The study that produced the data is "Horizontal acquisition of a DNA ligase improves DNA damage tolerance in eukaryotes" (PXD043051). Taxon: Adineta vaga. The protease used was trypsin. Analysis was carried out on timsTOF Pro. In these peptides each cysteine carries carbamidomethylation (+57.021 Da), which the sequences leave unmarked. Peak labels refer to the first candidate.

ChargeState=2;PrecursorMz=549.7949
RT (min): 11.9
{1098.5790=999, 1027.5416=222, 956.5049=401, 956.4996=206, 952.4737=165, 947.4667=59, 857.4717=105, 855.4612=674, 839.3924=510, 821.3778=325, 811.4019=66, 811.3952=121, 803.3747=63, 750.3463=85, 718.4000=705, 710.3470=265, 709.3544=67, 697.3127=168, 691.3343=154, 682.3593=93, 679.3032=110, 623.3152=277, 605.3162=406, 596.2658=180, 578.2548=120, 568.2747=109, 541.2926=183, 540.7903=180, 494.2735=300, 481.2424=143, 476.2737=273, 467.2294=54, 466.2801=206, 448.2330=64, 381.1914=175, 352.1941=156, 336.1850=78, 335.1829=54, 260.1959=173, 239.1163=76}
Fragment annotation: 260.1959 [y2+] | 476.2737 [y4+] | 605.3162 [y5+] | 718.4000 [y6+] | 855.4612 [y7+] | 956.5049 [y8+] | 1027.5416 [y9+] | 381.1914 [b4+] | 494.2735 [b5+] | 623.3152 [b6+] | 710.3470 [b7+] | 839.3924 [b8+] | 952.4737 [b9+] | 821.3778 [b8-H2O+] | 466.2801 [a5+] | 811.3952 [a8+] | 540.7903 [precursor-H2O++] | 1098.5790 [precursor+] | 239.1163 [TH internal] | 467.2294 [HIES internal] | 481.2424 [THIE internal] | 541.2926 [precursor-H2O++ 13C]
Best candidate: AATHIESELK (99%)
Modifications: none
Theoretical neutral mass: 1097.5717 Da
Mass error: +3.2 ppm
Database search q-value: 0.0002
Neutral mass: 1097.575 Da